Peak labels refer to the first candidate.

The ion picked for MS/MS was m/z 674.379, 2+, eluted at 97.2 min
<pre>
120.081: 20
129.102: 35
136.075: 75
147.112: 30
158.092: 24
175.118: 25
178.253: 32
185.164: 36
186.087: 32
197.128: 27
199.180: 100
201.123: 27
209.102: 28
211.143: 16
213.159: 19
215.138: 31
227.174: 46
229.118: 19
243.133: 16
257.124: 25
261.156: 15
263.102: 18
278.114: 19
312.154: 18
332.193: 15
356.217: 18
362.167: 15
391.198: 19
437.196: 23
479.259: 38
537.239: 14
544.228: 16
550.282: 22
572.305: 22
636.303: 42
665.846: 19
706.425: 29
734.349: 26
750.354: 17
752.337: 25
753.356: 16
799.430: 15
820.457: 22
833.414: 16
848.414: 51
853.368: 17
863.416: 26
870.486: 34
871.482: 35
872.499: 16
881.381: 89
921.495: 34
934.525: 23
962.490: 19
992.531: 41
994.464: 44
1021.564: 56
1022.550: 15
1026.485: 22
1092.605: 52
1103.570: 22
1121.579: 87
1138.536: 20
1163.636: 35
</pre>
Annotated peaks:
| m/z | ion |
|---|---|
| 120.081 | immonium F |
| 129.102 | y1-H2O |
| 147.112 | y1 |
| 199.180 | a2 |
| 227.174 | b2 |
| 332.193 | y3 |
| 356.217 | b3 |
| 479.259 | y4 |
| 820.457 | y7 |
| 921.495 | y8 |
| 992.531 | y9 |
| 1103.570 | y10-H2O |
| 1121.579 | y10 |
Best match: IIEATDLLFQGK, 0.99
Matched intensity: 27%
Bonds covered: 7 of 11
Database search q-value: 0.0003
Residues whose order the peaks leave open: D6-L8, Q10-G11
Probably co-isolated: HAPMISDEIYNIVM(ox)ENK (3+, m/z 673.99): b2 209.102, y2 261.156, b4 437.196, b5 550.282, y5 636.303, b7 752.337, b8 881.381, b9 994.464, y8 1026.485

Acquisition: Sample details: organism: Saccharomyces cerevisiae. Protein cleavage by trypsin. Fragmented using HCD.